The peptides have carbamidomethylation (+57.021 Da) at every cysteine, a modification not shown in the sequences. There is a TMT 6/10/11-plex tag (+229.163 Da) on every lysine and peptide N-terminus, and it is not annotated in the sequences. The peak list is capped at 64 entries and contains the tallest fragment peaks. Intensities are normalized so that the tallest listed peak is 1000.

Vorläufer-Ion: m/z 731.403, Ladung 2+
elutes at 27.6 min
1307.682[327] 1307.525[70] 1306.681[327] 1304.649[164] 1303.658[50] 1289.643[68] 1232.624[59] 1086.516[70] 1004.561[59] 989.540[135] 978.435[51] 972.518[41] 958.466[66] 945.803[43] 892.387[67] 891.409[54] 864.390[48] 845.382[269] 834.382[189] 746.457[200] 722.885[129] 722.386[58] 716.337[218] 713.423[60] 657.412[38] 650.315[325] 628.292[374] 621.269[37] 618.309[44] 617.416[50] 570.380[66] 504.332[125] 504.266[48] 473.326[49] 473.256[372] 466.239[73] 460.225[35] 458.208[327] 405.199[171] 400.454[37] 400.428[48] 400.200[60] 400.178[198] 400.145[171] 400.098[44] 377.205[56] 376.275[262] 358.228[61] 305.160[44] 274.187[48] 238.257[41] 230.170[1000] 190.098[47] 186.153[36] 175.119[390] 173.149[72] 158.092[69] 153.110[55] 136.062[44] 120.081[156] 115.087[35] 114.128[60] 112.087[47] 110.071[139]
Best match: GADQDELQK
Reliability: 99%
Close rivals: none close
PTMs: only the fixed ones
Elemental formula: C56[13C]8H106N14[15N]2O22
Theoretical neutral mass: 1460.7877 Da
Intensity explained: 37%
Bonds covered: 6 of 8
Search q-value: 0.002
Precursor neutral mass: 1460.791 Da
Order not shown by the fragments: G1-A2, Q4-D5
Marked peaks:
- 230.17: tag ion
- 358.23: b2
- 376.28: y1
- 473.26: b3
- 504.33: y2
- 617.42: y3
- 716.34: b5
- 722.39: parent-H2O^2+
- 722.89: parent-NH3^2+
- 746.46: y4
- 845.38: b6
- 958.47: b7
- 972.52: y6-NH3
- 989.54: y6
- 1086.52: b8

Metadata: The sample was sourced from Rattus norvegicus. The protein sample was treated with trypsin for digestion. Instrument = Q Exactive; fragmentation = HCD.